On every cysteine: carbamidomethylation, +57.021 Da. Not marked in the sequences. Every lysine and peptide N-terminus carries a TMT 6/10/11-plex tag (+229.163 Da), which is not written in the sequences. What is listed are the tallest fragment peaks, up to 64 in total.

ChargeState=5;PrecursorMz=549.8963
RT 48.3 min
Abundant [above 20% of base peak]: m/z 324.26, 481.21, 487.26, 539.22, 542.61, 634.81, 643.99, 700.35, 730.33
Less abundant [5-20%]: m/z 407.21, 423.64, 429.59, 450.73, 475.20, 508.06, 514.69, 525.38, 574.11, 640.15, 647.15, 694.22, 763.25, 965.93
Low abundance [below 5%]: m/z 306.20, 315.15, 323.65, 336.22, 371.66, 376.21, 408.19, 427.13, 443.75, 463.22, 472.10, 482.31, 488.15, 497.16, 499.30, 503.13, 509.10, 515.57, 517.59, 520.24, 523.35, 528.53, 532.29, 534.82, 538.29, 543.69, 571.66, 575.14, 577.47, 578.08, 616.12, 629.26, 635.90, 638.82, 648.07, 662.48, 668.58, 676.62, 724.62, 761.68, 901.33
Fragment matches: {"y4^2": 324.26, "y1": 376.21, "b7^2": 407.21, "y2": 463.22, "a3": 475.20, "y3-H2O": 532.29, "b4": 574.11, "b4 M+1": 575.14, "y11^2": 643.99, "b11^2": 730.33}
Leading candidate: SDAAPAASDSKPSSAEPAPSSK [99%]
Mods: only the fixed ones; Theoretical neutral mass: 2744.4437 Da; Precursor error: +0.5 ppm; Bond coverage: 6 of 21; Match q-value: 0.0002

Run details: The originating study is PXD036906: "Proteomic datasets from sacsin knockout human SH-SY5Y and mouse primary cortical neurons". In terms of species, the sample is from Mus musculus. The study asks how loss of sacsin, the protein mutated in the inherited cerebellar ataxia ARSACS, causes cellular deficits. Sacsin knockout and wild type human SH-SY5Y cells and mouse primary cortical neurons were profiled by proteome, phosphoproteome, kinome and surfaceome analyses. The single run here is a TMT-multiplexed primary neuron proteome search result that combines both genotypes. Digestion was done with trypsin. Fragmentation | CID. The fragment scans are low resolution (about ±0.5 m/z).